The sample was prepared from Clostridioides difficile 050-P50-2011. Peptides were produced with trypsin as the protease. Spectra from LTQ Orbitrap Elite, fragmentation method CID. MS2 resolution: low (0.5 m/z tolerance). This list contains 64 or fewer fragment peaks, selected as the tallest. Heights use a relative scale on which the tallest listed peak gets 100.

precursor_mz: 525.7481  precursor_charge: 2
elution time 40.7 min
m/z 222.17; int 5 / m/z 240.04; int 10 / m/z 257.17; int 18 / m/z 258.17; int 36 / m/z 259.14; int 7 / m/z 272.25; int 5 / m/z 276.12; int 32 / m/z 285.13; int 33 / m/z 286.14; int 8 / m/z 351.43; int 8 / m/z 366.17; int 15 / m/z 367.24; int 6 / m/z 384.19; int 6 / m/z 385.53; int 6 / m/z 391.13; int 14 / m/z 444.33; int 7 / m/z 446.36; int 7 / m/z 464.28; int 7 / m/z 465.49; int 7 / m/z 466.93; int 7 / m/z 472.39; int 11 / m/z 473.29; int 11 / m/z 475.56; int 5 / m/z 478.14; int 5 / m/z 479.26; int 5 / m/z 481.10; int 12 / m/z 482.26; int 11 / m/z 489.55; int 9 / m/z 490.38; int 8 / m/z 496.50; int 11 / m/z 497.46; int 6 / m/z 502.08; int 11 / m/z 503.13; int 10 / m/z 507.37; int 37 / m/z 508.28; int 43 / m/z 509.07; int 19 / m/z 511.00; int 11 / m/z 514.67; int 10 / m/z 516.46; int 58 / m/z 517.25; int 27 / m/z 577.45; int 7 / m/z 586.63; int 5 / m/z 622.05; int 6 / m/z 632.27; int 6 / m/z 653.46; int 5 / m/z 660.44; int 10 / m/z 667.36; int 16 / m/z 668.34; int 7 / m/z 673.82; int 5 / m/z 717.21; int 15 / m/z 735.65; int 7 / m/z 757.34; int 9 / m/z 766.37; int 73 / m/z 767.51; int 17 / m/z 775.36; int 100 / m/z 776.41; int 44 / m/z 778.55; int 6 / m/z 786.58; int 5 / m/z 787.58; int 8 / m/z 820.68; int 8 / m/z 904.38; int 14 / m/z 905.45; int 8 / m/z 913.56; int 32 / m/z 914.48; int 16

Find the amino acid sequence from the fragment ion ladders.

Precursor (2+) at m/z 525.7481: neutral mass 1049.482 Da.

y ions: C-terminus first, starting mass water plus a proton (19.018):
y2 276.12: +257.10 = a gap, perhaps A + W, or E + K/Q, or R + T
y3 391.13: +115.01 = D
y5 667.36: +276.23 = a gap, perhaps E + F, or E + M(+15.99), or L/I + Y
y6 766.37: +99.01 = V
y7 913.56: +147.19 = F
Gap from the last y ion to MH+: 136.93 = H

b series (read from the N-terminus; start 1.007, a proton):
b2 285.13: +284.12 = a gap, perhaps F + H, or H + M(+15.99), or K/Q + R
b3 384.19: +99.06 = V
b5 660.44: +276.25 = a gap, perhaps E + F, or E + M(+15.99), or L/I + Y
b6 775.36: +114.92 = D
b7 904.38: +129.02 = E
From: last b ion; to: whole peptide (MH+ - H2O); difference: 128.10 = K/Q

What the steps support is HFV<gap 276.25>DE(K/Q); they leave the rest open.

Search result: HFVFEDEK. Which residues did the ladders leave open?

276.25: FE, 276.111 by calculation
Total: 1049.482 Da calculated, 1049.482 Da from the precursor.

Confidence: almost certain
Peak annotations: 276.12 is y2 | 391.13 is y3 | 667.36 is y5 | 766.37 is y6 | 913.56 is y7 | 285.13 is b2 | 384.19 is b3 | 660.44 is b5 | 775.36 is b6 | 904.38 is b7 | 258.17 is y2-H2O | 366.17 is b3-H2O | 757.34 is b6-H2O | 257.17 is a2 | 516.46 is precursor-H2O²⁺ | 668.34 is y5 isotope | 767.51 is y6 isotope | 776.41 is b6 isotope | 905.45 is b7 isotope | 914.48 is y7 isotope